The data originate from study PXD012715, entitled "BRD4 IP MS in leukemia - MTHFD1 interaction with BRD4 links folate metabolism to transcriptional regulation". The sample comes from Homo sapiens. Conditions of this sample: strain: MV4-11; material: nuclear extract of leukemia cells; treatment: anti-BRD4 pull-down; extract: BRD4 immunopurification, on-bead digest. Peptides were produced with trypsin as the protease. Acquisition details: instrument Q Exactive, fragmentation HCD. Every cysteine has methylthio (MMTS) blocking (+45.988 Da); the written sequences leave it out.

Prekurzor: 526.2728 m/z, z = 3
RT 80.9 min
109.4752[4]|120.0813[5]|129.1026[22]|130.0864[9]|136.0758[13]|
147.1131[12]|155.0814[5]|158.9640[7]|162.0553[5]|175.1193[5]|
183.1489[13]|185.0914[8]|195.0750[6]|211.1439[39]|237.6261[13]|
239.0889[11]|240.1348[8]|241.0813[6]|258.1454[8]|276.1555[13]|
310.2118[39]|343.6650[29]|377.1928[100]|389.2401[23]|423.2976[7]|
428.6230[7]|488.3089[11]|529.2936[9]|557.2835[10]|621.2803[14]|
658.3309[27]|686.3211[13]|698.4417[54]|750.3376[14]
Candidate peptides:
1. RYGPM[+15.9949]EEPLVIEK: high
Calculated mass: 1575.7967 Da | Error: -0.1 ppm | Bond coverage: 8 of 12 | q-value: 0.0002 | Protein match: Phospholipid hydroperoxide glutathione peroxidase GPX4 (GPX4, P36969) | Taxon: Homo sapiens | Residues the ladder does not order: R1-G3, P8-L9
Assigned peaks: y1-18 = 129.1026 | y1-17 = 130.0864 | imm Y = 136.0758 | y1 = 147.1131 | GP internal = 155.0814 | PL-28 internal = 183.1489 | PL internal = 211.1439 | b4^2 = 237.6261 | y2-18 = 258.1454 | y2 = 276.1555 | PLV internal = 310.2118 | b3 = 377.1928 | y3 = 389.2401 | PLVI internal = 423.2976 | y4 = 488.3089 | b5-64 = 557.2835 | b5 = 621.2803 | b6-64 = 686.3211 | y6 = 698.4417